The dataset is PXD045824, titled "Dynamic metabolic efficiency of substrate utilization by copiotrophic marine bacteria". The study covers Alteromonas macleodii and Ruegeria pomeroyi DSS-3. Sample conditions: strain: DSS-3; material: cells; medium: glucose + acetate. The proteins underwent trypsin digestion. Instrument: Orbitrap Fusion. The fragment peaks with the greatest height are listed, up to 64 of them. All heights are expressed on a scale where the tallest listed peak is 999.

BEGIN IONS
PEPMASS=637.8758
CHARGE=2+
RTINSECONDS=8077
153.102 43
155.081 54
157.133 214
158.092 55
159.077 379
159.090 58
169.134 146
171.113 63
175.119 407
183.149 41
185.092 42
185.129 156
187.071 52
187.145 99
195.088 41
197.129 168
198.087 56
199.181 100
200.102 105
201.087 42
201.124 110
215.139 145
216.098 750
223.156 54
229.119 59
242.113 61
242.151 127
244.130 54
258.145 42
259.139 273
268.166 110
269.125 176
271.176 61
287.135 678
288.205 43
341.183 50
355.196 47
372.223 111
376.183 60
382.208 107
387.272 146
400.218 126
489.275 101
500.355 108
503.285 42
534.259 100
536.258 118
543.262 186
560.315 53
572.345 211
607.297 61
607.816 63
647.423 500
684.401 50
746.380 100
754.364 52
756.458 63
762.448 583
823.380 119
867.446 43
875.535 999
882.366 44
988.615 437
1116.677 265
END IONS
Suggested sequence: SAGAILDFLVLR (firm)
Monoisotopic mass: 1273.7394 Da
Precursor error: -1.9 ppm
Explained intensity: 71%
Protein match: DNA topoisomerase 4 subunit B (parE, Q5LU07)
Neutral mass: 1273.737 Da
Ion assignments:
y7 875.54
b3 216.10
b4 287.14
y6 762.45
y5 647.42
y8 988.62
y1 175.12
b2 159.08
a4 259.14
y10 1116.68
int(AI-CO) 157.13
b4-H2O 269.13
int(AI) 185.13
y3 387.27
int(GAI) 242.15
b5 400.22
a5 372.22
int(LD-CO) 201.12
y4 500.36
b5-H2O 382.21
int(AGA) 200.10
y2-NH3 271.18
int(LDF) 376.18
int(LD) 229.12
b3-H2O 198.09
y1-NH3 158.09
y2 288.21